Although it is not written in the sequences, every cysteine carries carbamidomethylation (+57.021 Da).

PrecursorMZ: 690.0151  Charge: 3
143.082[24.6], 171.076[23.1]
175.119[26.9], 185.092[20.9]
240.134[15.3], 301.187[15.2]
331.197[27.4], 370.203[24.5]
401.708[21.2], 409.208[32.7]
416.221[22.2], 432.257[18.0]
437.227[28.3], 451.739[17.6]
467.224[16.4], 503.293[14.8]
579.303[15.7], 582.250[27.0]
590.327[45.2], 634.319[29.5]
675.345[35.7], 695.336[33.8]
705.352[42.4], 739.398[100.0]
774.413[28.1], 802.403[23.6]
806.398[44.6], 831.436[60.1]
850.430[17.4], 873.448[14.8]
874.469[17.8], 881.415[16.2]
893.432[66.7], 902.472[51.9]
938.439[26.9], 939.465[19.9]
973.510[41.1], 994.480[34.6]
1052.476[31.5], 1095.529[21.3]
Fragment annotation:
* 175.12 = y1 +R
* 432.26 = y4 +SVA
* 503.29 = y5 +A
* 590.33 = y6 +S
* 705.35 = y7 +D
* 806.40 = y8 +T
* 893.43 = y9 +S
* 994.48 = y10 +T
* 1095.53 = y11 +T
* 675.35 = b5
* 774.41 = b6 +V
* 831.44 = b7 +G
* 416.22 = b7²⁺
* 902.47 = b8 +A
* 451.74 = b8²⁺
* 973.51 = b9 +A
* 579.30 = b11-H2O²⁺
* 143.08 = internal AA
Possible identities:
* RIEEFVGAATTSTDSASVAR	99%
Modified residues: none | Elemental formula: C86H142N26O33 | Mass error: +0.1 ppm | Species: Myxococcus xanthus | Order taken from the database: R1-F5, S17-A19

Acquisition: Species sampled: Myxococcus xanthus DK 1622. The sample: strain: DK1622 derivative. Digest: trypsin. Instrument: Q Exactive.